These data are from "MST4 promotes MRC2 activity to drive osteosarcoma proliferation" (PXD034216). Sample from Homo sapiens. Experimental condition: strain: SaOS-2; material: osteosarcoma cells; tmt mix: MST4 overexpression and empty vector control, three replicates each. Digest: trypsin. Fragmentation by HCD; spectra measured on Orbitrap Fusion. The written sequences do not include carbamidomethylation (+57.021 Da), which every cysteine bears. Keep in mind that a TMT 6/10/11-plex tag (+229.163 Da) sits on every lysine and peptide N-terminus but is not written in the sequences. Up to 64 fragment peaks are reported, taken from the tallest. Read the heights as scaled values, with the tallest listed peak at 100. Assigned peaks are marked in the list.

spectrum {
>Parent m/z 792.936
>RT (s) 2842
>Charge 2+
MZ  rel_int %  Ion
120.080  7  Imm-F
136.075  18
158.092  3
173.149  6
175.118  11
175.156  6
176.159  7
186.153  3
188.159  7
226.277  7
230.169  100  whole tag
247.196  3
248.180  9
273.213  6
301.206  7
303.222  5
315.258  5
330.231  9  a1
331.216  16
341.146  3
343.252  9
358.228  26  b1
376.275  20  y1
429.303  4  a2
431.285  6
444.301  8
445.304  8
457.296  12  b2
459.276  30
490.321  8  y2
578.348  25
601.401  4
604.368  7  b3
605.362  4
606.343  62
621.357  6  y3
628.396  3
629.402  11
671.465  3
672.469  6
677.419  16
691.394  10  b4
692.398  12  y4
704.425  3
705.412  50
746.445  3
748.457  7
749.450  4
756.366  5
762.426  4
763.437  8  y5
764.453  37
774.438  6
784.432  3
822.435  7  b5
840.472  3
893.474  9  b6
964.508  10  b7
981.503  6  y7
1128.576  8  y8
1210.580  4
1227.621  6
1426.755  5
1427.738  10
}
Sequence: QVFSMAAMNK
Conf.: 99%
Share of listed intensity explained: 37% | Bonds covered: 9 of 9 | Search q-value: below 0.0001 | Protein match: Sterile alpha motif domain-containing protein 1 (SAMD1, Q6SPF0) | Residues: 403-412 | Protein's organism: Homo sapiens